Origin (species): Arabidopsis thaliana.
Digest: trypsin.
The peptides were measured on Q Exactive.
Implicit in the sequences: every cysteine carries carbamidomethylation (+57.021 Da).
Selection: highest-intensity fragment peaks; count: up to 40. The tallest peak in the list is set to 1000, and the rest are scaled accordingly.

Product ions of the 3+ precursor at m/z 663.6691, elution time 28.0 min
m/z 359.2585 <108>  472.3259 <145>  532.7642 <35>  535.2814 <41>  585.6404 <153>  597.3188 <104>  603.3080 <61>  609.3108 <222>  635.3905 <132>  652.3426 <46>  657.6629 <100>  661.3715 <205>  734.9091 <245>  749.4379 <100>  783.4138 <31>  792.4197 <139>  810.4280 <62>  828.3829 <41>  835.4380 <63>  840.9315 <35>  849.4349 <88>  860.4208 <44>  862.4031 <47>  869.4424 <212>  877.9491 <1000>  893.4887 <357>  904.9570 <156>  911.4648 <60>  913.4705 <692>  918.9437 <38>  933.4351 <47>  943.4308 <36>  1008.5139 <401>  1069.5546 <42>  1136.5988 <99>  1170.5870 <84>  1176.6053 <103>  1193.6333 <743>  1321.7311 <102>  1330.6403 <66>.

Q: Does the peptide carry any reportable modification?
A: The answer is no.

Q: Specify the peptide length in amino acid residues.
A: It has 18 residues.

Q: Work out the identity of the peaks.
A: y(16) 2+ at 877.9491, y(11) at 1193.6333, y(17) 2+ at 913.4705, y(9) at 1008.5139, y(8) at 893.4887, y(13) 2+ at 734.9091, y(17) 3+ at 609.3108, y(16)-NH3 2+ at 869.4424, y(12) 2+ at 661.3715, y(17)-NH3 2+ at 904.9570, y(4) at 472.3259, y(14) 2+ at 792.4197, y(5) at 635.3905, y(11) 2+ at 597.3188, y(11)-NH3 at 1176.6053, y(12) at 1321.7311, precursor-H2O 3+ at 657.6629, y(6) at 749.4379, y(10) at 1136.5988, y(15) 2+ at 849.4349, y(15)-NH3 2+ at 840.9315, y(14)-H2O 2+ at 783.4138

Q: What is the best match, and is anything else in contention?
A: YAGNDFKGKDGSNYIALR (confidence 0.99)